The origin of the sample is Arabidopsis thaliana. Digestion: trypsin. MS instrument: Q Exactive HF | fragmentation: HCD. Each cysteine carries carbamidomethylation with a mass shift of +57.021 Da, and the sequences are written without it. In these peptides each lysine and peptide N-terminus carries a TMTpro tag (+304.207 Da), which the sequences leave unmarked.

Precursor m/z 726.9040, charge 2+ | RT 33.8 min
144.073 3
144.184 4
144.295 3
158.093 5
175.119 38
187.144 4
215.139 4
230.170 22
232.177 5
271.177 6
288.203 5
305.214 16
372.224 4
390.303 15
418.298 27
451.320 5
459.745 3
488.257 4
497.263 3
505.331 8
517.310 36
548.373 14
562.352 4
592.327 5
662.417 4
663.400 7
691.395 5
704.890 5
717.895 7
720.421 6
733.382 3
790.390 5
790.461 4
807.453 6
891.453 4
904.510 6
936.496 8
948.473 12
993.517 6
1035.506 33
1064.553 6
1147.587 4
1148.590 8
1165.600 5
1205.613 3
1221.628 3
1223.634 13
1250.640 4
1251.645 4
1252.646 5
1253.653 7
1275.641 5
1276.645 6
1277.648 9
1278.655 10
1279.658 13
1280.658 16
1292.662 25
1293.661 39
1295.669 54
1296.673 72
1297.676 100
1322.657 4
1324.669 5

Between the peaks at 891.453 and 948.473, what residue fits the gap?
Here the gap is 57.020, a match for glycine (G) with its residue mass of 57.021.

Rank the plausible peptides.
LSGTGSEGATIR
Est. probability: 0.99
Other contenders: -

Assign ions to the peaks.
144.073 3 ?
144.184 4 ?
144.295 3 ?
158.093 5 y1-17
175.119 38 y1
187.144 4 ?
215.139 4 ?
230.170 22 ?
232.177 5 ?
271.177 6 y2-17
288.203 5 y2
305.214 16 whole tag
372.224 4 y3-17
390.303 15 a1
418.298 27 b1
451.320 5 ?
459.745 3 ?
488.257 4 ?
497.263 3 ?
505.331 8 b2
517.310 36 y5
548.373 14 ?
562.352 4 b3
592.327 5 ?
662.417 4 ?
663.400 7 b4
691.395 5 ?
704.890 5 ?
717.895 7 p-18(2+)
720.421 6 b5
733.382 3 y7
790.390 5 ?
790.461 4 ?
807.453 6 b6
891.453 4 y9
904.510 6 ?
936.496 8 b7
948.473 12 y10
993.517 6 b8
1035.506 33 y11
1064.553 6 b9
1147.587 4 b10-18
1148.590 8 ?
1165.600 5 b10
1205.613 3 ?
1221.628 3 ?
1223.634 13 ?
1250.640 4 ?
1251.645 4 ?
1252.646 5 ?
1253.653 7 ?
1275.641 5 ?
1276.645 6 ?
1277.648 9 ?
1278.655 10 ?
1279.658 13 ?
1280.658 16 ?
1292.662 25 ?
1293.661 39 ?
1295.669 54 ?
1296.673 72 ?
1297.676 100 ?
1322.657 4 ?
1324.669 5 ?